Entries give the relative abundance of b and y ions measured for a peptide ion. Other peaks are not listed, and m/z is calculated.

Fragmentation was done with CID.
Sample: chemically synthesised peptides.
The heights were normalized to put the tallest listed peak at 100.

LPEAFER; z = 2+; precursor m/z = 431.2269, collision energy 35
175.119 2 y1
211.144 5 b2
304.162 2 y2
326.158 1 y5++
340.187 3 b3
374.685 100 y6++
411.224 2 b4
451.230 4 y3
522.267 8 y4
558.292 1 b5
651.310 19 y5
687.335 1 b6
748.362 10 y6

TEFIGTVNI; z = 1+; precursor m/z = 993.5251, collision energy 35
345.213 2 y3
378.166 9 b3
446.261 4 y4
491.250 9 b4
503.282 18 y5
548.271 6 b5
616.366 43 y6
649.319 22 b6
748.388 100 b7
763.435 47 y7
862.430 33 b8
892.477 1 y8

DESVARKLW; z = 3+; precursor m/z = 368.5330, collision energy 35
205.097 1 y1
245.077 11 b2
301.692 1 y4++
318.181 1 y2
332.109 1 b3
337.211 10 y5++
386.745 6 y6++
393.709 1 b7++
430.261 100 y7++
446.276 1 y3
450.251 1 b8++
494.782 1 y8++
502.214 1 b5
602.377 1 y4
673.414 1 y5
772.483 1 y6
786.410 1 b7

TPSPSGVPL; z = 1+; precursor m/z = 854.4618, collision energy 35
286.140 1 b3
328.223 1 y3
383.193 1 b4
385.245 1 y4
470.225 1 b5
472.277 1 y5
527.246 2 b6
569.329 10 y6
626.314 100 b7
656.361 5 y7
723.367 2 b8
753.414 1 y8

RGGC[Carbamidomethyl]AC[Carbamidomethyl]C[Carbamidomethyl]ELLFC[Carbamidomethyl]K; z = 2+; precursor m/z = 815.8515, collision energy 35
271.151 8 b3
307.143 38 y2
331.629 2 b6++
431.182 4 b4
454.212 48 y3
485.230 2 y7++
502.219 7 b5
532.707 28 b9++
565.246 2 y8++
567.296 14 y4
589.249 32 b10++
662.250 20 b6
680.380 19 y5
680.779 19 y10++
709.290 8 y11++
737.801 10 y12++
742.799 27 b12++
809.423 6 y6
822.280 3 b7
951.323 39 b8
969.453 4 y7
1064.407 52 b9
1129.484 8 y8
1177.491 100 b10
1200.521 2 y9
1324.560 64 b11
1417.573 2 y11
1474.595 9 y12
1484.590 20 b12

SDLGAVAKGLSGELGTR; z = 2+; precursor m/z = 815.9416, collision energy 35
276.167 1 y2
316.150 1 b3
333.188 2 y3
371.708 1 b8++
373.172 2 b4
400.219 1 b9++
444.209 7 b5
445.241 1 y9++
446.272 9 y4
500.277 1 b11++
509.288 3 y10++
543.277 9 b6
544.807 4 y11++
575.315 1 y5
593.309 1 b13++
594.341 6 y12++
614.314 8 b7
629.859 4 y13++
632.336 10 y6
649.851 1 b14++
658.370 9 y14++
678.362 1 b15++
714.912 100 y15++
719.368 18 y7
728.886 1 b16++
742.409 2 b8
772.426 1 y16++
799.431 5 b9
832.452 10 y8
889.474 83 y9
912.515 6 b10
999.547 4 b11
1017.569 34 y10
1056.568 1 b12
1088.606 49 y11
1185.611 4 b13
1187.674 12 y12
1258.711 2 y13
1298.695 2 b14
1315.733 2 y14
1355.717 1 b15
1428.817 1 y15
1456.764 1 b16

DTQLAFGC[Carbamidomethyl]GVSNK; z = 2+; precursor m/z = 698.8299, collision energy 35
217.082 1 b2
261.156 7 y2
345.140 12 b3
348.188 41 y3
361.169 1 y7++
447.256 6 y4
458.225 23 b4
470.221 1 y9++
504.278 15 y5
526.763 1 y10++
529.262 44 b5
590.793 18 y11++
641.316 3 y12++
664.308 16 y6
676.330 46 b6
721.330 84 y7
733.352 8 b7
868.398 100 y8
893.382 9 b8
939.435 60 y9
950.404 4 b9
1049.472 42 b10
1052.519 18 y10
1136.504 11 b11
1180.578 1 y11
1250.547 3 b12
1281.626 1 y12

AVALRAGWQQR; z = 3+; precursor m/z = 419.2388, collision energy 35
152.092 1 y2++
171.113 8 b2
175.119 1 y1
216.122 1 y3++
242.150 2 b3
256.171 1 b5++
291.690 1 b6++
303.178 1 y2
309.161 1 y4++
320.200 1 b7++
355.234 1 b4
373.191 1 y6++
431.236 1 y3
451.241 1 y7++
477.269 1 b9++
507.783 6 y8++
511.335 1 b5
541.299 1 b10++
543.302 100 y9++
592.836 1 y10++
617.315 1 y4
639.394 1 b7
674.337 1 y5
745.374 1 y6
901.475 1 y7
1014.559 1 y8

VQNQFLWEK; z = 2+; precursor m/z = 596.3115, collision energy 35
228.134 21 b2
276.155 7 y2
288.163 1 y4++
342.177 4 b3
425.727 1 y6++
462.235 29 y3
470.236 7 b4
482.748 1 y7++
546.777 18 y8++
575.319 13 y4
617.304 5 b5
722.387 21 y5
730.388 11 b6
850.446 11 y6
916.468 7 b7
964.489 100 y7
1045.510 7 b8
1092.547 1 y8

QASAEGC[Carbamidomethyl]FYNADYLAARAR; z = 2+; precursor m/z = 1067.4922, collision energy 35
358.172 1 b4
402.257 1 y3
473.294 1 y4
487.215 1 b5
503.775 1 y9++
544.236 3 b6
544.331 3 y5
642.328 2 y11++
657.415 2 y6
704.267 1 b7
715.862 2 y12++
795.878 1 y13++
820.479 100 y7
824.388 59 y14++
851.335 1 b8
888.910 1 y15++
924.428 4 y16++
935.506 4 y8
967.944 3 y17++
980.436 6 b18++
1003.463 6 y18++
1006.543 3 y9
1014.399 6 b9
1120.586 2 y10
1128.442 1 b10
1199.479 1 b11
1283.649 2 y11
1314.505 16 b12
1430.718 1 y12
1477.569 1 b13
1590.653 1 b14
1590.748 1 y13
1647.770 1 y14
1661.690 1 b15
1732.727 1 b16
1776.812 1 y15
1847.849 1 y16
1888.828 1 b17
1934.881 1 y17
1959.865 2 b18

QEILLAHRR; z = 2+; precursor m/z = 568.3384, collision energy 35
175.119 27 y1
258.108 9 b2
270.162 3 y4++
326.704 2 y5++
331.220 4 y2
371.193 10 b3
383.246 8 y6++
403.232 2 b7++
439.788 100 y7++
468.279 18 y3
481.283 12 b8++
484.277 9 b4
504.309 16 y8++
539.316 24 y4
597.361 5 b5
652.400 11 y5
668.398 2 b6
765.484 8 y6
805.457 5 b7
878.568 7 y7
961.558 38 b8
1007.611 5 y8

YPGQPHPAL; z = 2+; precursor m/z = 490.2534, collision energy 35
203.139 3 y2
219.129 1 y4++
261.123 10 b2
267.655 1 y5++
300.192 43 y3
318.145 3 b3
340.661 4 b6++
360.195 2 y7++
389.188 12 b7++
408.722 87 y8++
424.706 100 b8++
437.251 2 y4
446.203 24 b4
534.303 36 y5
543.256 1 b5
662.362 3 y6
680.315 58 b6
719.383 38 y7
777.368 1 b7
816.436 11 y8
848.405 2 b8